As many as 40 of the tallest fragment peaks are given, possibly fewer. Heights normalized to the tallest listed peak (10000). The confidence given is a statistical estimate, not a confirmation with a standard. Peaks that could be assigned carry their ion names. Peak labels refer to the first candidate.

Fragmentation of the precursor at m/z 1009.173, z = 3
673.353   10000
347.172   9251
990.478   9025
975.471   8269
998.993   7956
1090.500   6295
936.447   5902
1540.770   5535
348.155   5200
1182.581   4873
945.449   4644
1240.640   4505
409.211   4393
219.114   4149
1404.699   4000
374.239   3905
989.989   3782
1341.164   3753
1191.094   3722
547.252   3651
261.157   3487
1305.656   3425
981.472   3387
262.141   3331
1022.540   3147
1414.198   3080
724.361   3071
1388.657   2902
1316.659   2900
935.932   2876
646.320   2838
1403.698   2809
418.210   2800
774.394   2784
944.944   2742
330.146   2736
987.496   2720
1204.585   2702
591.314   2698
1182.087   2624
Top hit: no peptide assigned

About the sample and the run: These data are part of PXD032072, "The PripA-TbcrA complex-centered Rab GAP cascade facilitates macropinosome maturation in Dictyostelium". The sample is from Dictyostelium discoideum. Proteolysis was carried out with trypsin. Acquisition: HCD on Q Exactive.